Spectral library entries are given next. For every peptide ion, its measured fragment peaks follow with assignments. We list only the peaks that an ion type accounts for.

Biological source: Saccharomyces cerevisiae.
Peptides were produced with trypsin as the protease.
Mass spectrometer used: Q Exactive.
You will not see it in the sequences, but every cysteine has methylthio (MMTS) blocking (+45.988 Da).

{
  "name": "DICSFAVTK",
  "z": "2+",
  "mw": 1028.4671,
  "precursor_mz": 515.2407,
  "mz": [72.081,74.061,84.081,86.097,88.039,120.081,129.102,130.086,143.118,147.112,171.112,201.123,229.118,248.159,306.146,347.226,366.093,384.103,418.265,455.141,565.333,652.364,783.344,801.358],
  "intensity": [15,2,4,48,2,11,7,2,2,7,2,100,10,9,4,4,5,8,5,12,2,6,2,23],
  "ion": ["V immonium","T immonium","K-17 immonium","L/I immonium","a1","F immonium","y1-18","y1-17","int AV-28","y1","int AV","a2","b2","y2","int SFA","y3","int CSF-18","int CSF","y4","int CSFA","y5","y6","y7-18","y7"]
}
Estimated confidence: near certain, 99%

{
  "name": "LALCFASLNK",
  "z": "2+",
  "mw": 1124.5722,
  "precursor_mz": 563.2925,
  "mz": [84.081,86.097,120.081,129.102,147.112,157.133,185.128,261.156,298.211,461.269,532.310,679.377,828.375,941.453,1012.484],
  "intensity": [4,100,11,13,4,36,35,18,5,15,10,14,18,11,4],
  "ion": ["K-17 immonium","L/I immonium","F immonium","y1-18","y1","a2","b2","y2","b3","y4","y5","y6","y7","y8","y9"]
}
Estimated confidence: near certain, 99%

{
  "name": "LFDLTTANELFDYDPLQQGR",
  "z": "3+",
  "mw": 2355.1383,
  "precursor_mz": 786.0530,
  "mz": [175.118,183.149,187.144,197.127,201.122,211.143,215.138,225.124,229.117,232.140,233.164,243.133,244.092,251.102,261.159,263.102,279.097,315.129,339.201,349.699,357.175,360.197,376.185,477.232,488.257,541.192,590.318,601.342,681.369,698.392,744.390,762.403,813.418,976.482,988.464,1005.486,1091.505,1238.576],
  "intensity": [5,6,2,6,4,4,14,2,3,6,12,9,5,8,5,8,5,2,2,11,4,8,15,2,13,2,2,8,5,100,2,4,20,13,4,10,16,17],
  "ion": ["y1","int PL-28","int LT-28","int LT-18","int DL-28","int PL","int LT","int EL-18","int DL","y2","a2","int EL","int NE","int DY-28","b2","int FD","int DY","int ANE","int PLQ","y6(2+)","int NEL","y3","b3","int FDLT","y4","int FDYD","b5","y5","y6-17","y6","b7-18","b7","y7","y8","b9-17","b9","y9","y10"]
}
Estimated confidence: very likely, 95%

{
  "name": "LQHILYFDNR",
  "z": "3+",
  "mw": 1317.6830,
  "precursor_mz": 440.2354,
  "mz": [110.071,120.081,136.075,158.092,175.118,223.154,242.148,251.149,266.124,272.134,289.162,361.197,362.179,364.234,379.208,387.162,404.188,464.296,475.264,492.292,534.230,551.256,605.375,714.318,827.403,940.478],
  "intensity": [32,74,100,3,23,9,2,11,3,19,89,8,14,3,62,3,37,11,3,31,6,62,18,41,12,8],
  "ion": ["H immonium","F immonium","Y immonium","y1-17","y1","int HI-28","b2","int HI","int QH","y2-17","y2","b3-18","b3-17","int HIL","b3","y3-17","y3","a4","b4-17","b4","y4-17","y4","b5","y5","y6","y7"]
}
Estimated confidence: near certain, 99%